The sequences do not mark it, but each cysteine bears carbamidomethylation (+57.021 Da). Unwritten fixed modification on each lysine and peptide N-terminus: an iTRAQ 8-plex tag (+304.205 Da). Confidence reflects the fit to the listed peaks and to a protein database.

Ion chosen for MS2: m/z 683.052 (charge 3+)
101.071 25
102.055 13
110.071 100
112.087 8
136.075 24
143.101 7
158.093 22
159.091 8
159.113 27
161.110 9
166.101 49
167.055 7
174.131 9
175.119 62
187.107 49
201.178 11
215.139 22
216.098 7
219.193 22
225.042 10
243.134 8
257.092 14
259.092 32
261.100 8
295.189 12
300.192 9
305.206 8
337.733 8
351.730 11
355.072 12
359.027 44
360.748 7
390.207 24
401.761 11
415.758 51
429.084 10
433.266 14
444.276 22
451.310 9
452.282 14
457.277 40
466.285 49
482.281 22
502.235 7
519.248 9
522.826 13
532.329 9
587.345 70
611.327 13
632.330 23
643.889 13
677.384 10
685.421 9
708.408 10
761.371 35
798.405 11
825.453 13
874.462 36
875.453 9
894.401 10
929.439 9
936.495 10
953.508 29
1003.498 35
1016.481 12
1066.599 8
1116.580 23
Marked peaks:
mz,ion
175.119,y1 +R
390.207,y3 +SQ
519.248,y4 +E
632.330,y5 +L
761.371,y6 +E
874.462,y7 +I
1003.498,y8 +E
1116.580,y9 +L
295.189,b2^2 +RQ
351.730,b3^2 +I
415.758,b4^2 +Q
466.285,b5^2 +T
522.826,b6^2 +L
587.345,b7^2 +E
643.889,b8^2 +I
708.408,b9^2 +E
158.093,y1-NH3
685.421,b3-NH3
457.277,b5-H2O^2
677.384,p-NH3^3
215.139,internal TL
216.098,internal SQ
243.134,internal LE
101.071,imm Q
102.055,imm E
112.087,imm R-NH3
Likeliest peptide: RQIQTLEIELESQR
Estimated confidence: 0.99
Mods: only the fixed ones | Chemical formula: C80[13C]7H151N26[15N]O29 | Calculated mass: 2046.1376 Da | Bonds covered: 11 of 13 | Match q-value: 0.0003 | Source protein: Keratin (A0A5A4CYN7) | Protein positions: 51-64 | Species: Ctenopharyngodon idella | Residues the ladder does not order: R1-Q2, S12-Q13

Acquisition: The peptides result from digestion with trypsin. The instrument in this experiment was Q Exactive.